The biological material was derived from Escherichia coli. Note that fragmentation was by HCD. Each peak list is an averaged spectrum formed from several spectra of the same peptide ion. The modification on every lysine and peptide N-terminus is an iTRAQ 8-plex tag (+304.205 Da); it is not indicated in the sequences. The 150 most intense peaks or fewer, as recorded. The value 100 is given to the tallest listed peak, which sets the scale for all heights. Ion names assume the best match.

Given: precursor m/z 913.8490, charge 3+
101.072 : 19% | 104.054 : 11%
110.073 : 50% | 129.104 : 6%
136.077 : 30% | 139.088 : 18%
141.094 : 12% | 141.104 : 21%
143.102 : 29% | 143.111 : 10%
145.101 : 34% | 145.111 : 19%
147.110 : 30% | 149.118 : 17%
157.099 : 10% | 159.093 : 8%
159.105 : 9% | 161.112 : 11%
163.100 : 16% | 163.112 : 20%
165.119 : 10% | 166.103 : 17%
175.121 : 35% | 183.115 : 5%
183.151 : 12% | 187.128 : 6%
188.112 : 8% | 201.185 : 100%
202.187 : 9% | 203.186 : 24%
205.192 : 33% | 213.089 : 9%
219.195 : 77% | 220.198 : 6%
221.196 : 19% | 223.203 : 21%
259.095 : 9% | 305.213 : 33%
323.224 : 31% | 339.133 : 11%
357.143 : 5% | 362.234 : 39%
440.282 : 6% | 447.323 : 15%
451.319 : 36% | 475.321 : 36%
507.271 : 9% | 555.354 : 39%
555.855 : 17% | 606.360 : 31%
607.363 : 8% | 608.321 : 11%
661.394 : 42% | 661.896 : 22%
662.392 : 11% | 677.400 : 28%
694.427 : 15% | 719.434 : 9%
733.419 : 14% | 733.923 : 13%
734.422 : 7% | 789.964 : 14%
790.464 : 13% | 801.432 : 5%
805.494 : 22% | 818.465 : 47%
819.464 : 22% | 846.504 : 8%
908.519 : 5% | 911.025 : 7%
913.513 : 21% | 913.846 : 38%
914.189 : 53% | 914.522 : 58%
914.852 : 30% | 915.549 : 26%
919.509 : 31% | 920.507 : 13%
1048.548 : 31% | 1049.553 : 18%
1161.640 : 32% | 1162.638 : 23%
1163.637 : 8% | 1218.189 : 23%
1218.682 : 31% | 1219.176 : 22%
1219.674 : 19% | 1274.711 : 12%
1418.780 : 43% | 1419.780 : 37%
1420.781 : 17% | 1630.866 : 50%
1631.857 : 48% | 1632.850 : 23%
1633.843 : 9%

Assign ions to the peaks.
175.121 is y1 +R; 507.271 is y4 +ANF; 608.321 is y5 +T; 818.465 is y7 +PI; 919.509 is y8 +T; 1048.548 is y9 +E; 1161.640 is y10 +I; 1274.711 is y11 +I; 1418.780 is y13 +GS; 1630.866 is y15 +PD; 362.234 is b1 +G; 475.321 is b2 +L; 606.360 is b3 +M; 677.400 is b4 +A; 555.354 is b5++ +K; 661.394 is b7++ +PD; 733.419 is b9++ +GS; 789.964 is b10++ +I; 846.504 is b11++ +I; 911.025 is b12++ +E; 801.432 is y7-NH3; 447.323 is a2; 913.846 is prec+++; 357.143 is int(PDGS); 104.054 is imm. M; 305.213 is tag ion; 555.855 is b5++ iso1; 607.363 is b3 iso1; 661.896 is b7++ iso1; 662.392 is b7++ iso2; 733.923 is b9++ iso1; 734.422 is b9++ iso2; 790.464 is b10++ iso1; 819.464 is y7 iso1; 914.189 is prec+++ iso1; 914.522 is prec+++ iso2; 914.852 is prec+++ iso3; 920.507 is y8 iso1; 1049.553 is y9 iso1; 1162.638 is y10 iso1; 1163.637 is y10 iso2; 1419.780 is y13 iso1; 1420.781 is y13 iso2; 1631.857 is y15 iso1; 1632.850 is y15 iso2; 1633.843 is y15 iso3

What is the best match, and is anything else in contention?
GLMAKPDGSIIETPITANFR (firm)

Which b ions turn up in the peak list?
b1, b2, b3, b4, b5, b7, b9, b10, b11 and b12.

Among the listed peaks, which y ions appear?
y1, y4, y5, y7, y8, y9, y10, y11, y13 and y15.

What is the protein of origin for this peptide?
DNA-directed RNA polymerase subunit beta' (rpoC, P0A8T7), residues 745 to 764.

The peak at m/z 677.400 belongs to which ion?
The ion at m/z 677.400 is b4, corresponding to the first 4 residues (GLMA), charge 1+.